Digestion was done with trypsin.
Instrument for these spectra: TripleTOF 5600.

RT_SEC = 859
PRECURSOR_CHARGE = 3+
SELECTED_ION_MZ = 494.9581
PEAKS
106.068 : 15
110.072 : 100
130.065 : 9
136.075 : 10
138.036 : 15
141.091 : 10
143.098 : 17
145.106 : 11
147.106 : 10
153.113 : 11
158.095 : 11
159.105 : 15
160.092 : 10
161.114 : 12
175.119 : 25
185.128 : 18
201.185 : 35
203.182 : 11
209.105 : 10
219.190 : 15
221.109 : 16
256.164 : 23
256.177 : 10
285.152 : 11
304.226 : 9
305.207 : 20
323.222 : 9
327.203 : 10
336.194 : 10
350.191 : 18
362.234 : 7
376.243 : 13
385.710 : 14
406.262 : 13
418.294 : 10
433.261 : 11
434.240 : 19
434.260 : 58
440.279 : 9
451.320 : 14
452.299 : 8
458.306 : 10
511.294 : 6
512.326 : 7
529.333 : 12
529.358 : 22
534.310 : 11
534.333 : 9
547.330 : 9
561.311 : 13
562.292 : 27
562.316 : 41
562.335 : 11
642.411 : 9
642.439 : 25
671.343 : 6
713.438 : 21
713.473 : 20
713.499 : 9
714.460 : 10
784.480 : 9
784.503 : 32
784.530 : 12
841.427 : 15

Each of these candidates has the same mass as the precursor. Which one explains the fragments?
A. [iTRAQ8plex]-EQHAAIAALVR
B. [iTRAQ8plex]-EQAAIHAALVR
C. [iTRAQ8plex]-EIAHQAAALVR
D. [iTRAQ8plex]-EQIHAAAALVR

[iTRAQ8plex]-EQHAAIAALVR, listed as A.

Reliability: 99%
Labelled peaks:
110.072	H immonium
158.095	y1-NH3
175.119	y1
256.177	y2-H2O
327.203	internal AAIA
350.191	b3²⁺
385.710	b4²⁺
406.262	a1
434.260	b1
458.306	y4
512.326	y5-NH3
534.310	a2
562.316	b2
642.439	y6
713.473	y7
784.503	y8